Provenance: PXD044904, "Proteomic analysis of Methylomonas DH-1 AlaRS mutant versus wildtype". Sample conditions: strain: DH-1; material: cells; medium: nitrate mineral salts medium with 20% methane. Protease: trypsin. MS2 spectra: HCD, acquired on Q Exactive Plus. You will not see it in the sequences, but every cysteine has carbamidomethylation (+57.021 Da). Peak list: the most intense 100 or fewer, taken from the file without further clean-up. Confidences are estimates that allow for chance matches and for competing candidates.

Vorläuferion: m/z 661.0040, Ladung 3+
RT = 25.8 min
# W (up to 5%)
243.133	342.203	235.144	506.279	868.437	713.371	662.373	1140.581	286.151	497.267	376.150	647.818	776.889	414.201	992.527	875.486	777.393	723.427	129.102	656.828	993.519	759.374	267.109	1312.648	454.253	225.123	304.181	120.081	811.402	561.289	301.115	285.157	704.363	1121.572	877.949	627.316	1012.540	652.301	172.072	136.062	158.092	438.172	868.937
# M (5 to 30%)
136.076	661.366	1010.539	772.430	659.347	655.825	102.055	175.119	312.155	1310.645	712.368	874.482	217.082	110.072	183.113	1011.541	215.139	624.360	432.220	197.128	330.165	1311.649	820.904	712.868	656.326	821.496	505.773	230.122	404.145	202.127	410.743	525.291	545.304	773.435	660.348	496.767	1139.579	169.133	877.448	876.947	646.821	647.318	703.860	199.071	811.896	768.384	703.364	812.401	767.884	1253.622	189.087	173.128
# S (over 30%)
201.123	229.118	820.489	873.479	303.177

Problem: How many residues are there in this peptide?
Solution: Its length is 17 residues.

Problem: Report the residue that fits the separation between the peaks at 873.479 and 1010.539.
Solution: The two peaks differ by 137.060; this matches histidine (H), residue mass 137.059.

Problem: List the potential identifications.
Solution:
- VELSEIGNEHTLNIEQR, probability 0.99

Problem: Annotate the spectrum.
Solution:
mz,ion
102.055,E immonium
110.072,H immonium
158.092,y1-NH3
172.072,GN internal
175.119,y1
189.087,SE-CO internal
197.128,TL-H2O internal
199.071,SE-H2O internal
201.123,a2
202.127,a2 iso1
215.139,TL internal
217.082,SE internal
225.123,EL-H2O internal
229.118,b2
230.122,b2 iso1
243.133,EL internal
267.109,EH internal
285.157,IGN internal
286.151,y2-NH3
301.115,GNE internal
303.177,y2
304.181,y2 iso1
312.155,ELS-H2O internal
330.165,ELS internal
342.203,b3
414.201,EIGN internal
432.220,y3
438.172,GNEH internal
496.767,y8-H2O++
497.267,y8-H2O++ iso1
505.773,y8++
506.279,y8++ iso1
545.304,y4
561.289,y9-H2O++
627.316,y10++
646.821,y11-H2O++
647.318,y11-H2O++ iso1
647.818,y11-H2O++ iso2
655.825,y11++
656.326,y11++ iso1
656.828,y11++ iso2
659.347,y5
660.348,y5 iso1
703.364,y12-H2O++
703.860,y12-NH3++
704.363,y12-NH3++ iso1
712.368,y12++
712.868,y12++ iso1
713.371,y12++ iso2
767.884,y13-H2O++
768.384,y13-H2O++ iso1
772.430,y6
773.435,y6 iso1
776.889,y13++
777.393,y13++ iso1
811.402,y14-H2O++
811.896,y14-NH3++
812.401,y14-NH3++ iso1
868.437,y15-NH3++
868.937,y15-NH3++ iso1
873.479,y7
874.482,y7 iso1
875.486,y7 iso2
876.947,y15++
877.448,y15++ iso1
877.949,y15++ iso2
992.527,y8-H2O
1010.539,y8
1011.541,y8 iso1
1012.540,y8 iso2
1121.572,y9-H2O
1139.579,y9
1140.581,y9 iso1
1253.622,y10
1310.645,y11
1311.649,y11 iso1
1312.648,y11 iso2